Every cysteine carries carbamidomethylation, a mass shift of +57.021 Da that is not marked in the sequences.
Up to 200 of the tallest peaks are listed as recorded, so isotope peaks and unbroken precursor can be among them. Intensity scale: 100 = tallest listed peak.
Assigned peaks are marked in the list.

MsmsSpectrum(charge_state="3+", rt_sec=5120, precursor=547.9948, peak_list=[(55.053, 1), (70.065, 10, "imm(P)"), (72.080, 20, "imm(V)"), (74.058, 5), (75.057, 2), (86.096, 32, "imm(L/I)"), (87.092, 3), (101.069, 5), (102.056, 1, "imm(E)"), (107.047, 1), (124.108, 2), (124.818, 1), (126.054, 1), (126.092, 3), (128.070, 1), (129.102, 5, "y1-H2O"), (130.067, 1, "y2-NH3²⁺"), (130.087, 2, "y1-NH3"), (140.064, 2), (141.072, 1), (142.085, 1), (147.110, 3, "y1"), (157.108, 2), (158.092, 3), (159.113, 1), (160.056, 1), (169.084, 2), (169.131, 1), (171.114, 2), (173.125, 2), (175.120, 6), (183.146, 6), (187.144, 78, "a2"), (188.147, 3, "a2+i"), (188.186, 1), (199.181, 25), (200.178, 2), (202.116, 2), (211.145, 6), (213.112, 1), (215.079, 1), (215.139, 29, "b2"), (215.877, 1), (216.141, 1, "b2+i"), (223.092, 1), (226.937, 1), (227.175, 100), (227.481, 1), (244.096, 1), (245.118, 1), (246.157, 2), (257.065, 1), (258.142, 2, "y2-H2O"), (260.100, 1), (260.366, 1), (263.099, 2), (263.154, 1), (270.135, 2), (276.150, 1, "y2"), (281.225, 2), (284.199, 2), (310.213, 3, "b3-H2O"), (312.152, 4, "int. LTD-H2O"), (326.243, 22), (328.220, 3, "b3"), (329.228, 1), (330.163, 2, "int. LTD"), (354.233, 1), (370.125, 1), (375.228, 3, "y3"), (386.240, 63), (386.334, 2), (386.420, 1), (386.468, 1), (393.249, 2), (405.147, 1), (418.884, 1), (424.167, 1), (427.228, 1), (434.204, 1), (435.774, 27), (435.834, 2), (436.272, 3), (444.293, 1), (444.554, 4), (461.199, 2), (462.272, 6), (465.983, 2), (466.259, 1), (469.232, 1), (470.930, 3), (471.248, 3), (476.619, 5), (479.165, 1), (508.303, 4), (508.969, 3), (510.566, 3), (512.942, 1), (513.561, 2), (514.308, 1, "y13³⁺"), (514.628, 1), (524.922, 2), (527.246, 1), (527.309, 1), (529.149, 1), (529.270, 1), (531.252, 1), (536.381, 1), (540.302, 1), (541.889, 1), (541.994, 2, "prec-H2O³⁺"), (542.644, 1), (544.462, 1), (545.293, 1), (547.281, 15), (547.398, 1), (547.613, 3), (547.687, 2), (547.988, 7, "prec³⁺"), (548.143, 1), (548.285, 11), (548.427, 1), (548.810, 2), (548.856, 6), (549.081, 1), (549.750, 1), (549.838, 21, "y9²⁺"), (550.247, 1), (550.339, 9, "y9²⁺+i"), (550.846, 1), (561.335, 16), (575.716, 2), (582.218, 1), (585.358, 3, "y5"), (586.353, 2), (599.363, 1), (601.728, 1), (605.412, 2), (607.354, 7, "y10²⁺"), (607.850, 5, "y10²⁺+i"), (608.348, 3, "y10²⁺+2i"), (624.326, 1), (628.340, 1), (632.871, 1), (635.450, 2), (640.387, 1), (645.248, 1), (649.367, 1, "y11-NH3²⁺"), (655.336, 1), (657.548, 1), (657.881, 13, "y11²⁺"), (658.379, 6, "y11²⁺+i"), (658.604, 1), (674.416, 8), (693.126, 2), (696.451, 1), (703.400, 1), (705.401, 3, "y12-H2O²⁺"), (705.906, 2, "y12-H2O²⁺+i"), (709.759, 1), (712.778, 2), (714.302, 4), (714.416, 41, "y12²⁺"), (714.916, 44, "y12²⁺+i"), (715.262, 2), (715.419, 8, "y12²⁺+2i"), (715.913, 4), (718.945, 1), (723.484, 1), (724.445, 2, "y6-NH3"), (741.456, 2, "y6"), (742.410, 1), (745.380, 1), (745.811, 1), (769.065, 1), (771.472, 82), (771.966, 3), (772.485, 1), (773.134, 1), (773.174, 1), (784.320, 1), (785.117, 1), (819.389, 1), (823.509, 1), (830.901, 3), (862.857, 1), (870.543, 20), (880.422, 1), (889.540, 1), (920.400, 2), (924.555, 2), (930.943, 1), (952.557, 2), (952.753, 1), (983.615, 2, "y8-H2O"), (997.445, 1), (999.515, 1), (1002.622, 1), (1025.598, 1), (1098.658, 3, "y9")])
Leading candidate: TLLTDPIFRPLVEK (almost certain)
PTMs: none
Calculated monoisotopic mass: 1640.9501 Da
Explained intensity: 38%
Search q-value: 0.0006
Measured neutral mass: 1640.963 Da
Residues whose order the peaks leave open: P6-F8, P10-L11
Likely co-fragmented peptide: LLVPLVSSLR, charge 2, m/z 548.86; its peaks: 175.12: y1; 227.18: b2; 326.24: b3; 536.38: b5; 561.34: y5; 635.45: b6; 674.42: y6; 771.47: y7; 870.54: y8

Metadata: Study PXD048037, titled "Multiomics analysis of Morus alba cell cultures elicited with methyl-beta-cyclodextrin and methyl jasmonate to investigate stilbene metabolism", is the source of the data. The sample comes from Morus alba. Experimental condition: material: suspension culture cells; extract: total protein, phenol extraction, tryptic digest. Protease used: trypsin. Spectra were recorded on 6550 iFunnel Q-TOF LC/MS using CID fragmentation.